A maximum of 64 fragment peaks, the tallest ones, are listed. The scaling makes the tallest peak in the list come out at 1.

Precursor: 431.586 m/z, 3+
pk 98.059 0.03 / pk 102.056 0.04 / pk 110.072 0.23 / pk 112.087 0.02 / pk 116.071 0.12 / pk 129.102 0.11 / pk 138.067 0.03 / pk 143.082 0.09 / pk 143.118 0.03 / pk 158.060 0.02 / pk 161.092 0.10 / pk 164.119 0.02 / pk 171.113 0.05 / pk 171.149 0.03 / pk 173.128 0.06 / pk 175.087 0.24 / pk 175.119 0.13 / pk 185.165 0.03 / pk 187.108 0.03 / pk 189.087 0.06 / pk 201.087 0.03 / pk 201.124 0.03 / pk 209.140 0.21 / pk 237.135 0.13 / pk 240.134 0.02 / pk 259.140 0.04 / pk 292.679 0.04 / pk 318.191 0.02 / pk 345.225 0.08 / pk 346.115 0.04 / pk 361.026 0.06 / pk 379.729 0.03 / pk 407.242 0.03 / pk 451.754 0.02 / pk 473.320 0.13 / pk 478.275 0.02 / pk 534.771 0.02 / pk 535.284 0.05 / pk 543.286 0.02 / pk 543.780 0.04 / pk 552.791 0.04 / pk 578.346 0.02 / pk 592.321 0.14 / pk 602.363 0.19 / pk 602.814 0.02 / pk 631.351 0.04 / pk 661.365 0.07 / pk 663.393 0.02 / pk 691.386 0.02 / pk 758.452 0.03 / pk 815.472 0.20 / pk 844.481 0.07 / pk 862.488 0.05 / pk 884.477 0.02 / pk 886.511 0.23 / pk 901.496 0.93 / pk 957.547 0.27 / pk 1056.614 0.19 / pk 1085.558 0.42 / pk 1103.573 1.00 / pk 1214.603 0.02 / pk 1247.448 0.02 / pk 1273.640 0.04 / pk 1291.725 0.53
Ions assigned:
102.056	immonium E
110.072	immonium H
112.087	immonium R-NH3
175.119	y1+
209.140	a2+
237.135	b2+
292.679	y5-H2O++
318.191	b3-H2O+
345.225	y3+
379.729	y7++
407.242	b4+
473.320	y4+
478.275	b5+
578.346	y12++
592.321	b7+
602.363	y5+
663.393	a8+
691.386	b8+
758.452	y7+
815.472	y8+
886.511	y9+
957.547	y10+
1056.614	y11+
Proposed sequence: HVVAAGGVEKAVR (0.99)
Calculated monoisotopic mass: 1291.7361 Da
Protein match: Nicotinate-nucleotide pyrophosphorylase [carboxylating] (QPRT, Q15274)
Residues: 174-186

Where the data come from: Sampled organism(s): Homo sapiens. Recorded for this sample: extract: MHC class I immunoprecipitated peptides. Data were acquired on peptides that had not been treated with a protease. Tandem mass spectra were obtained on orbitrap.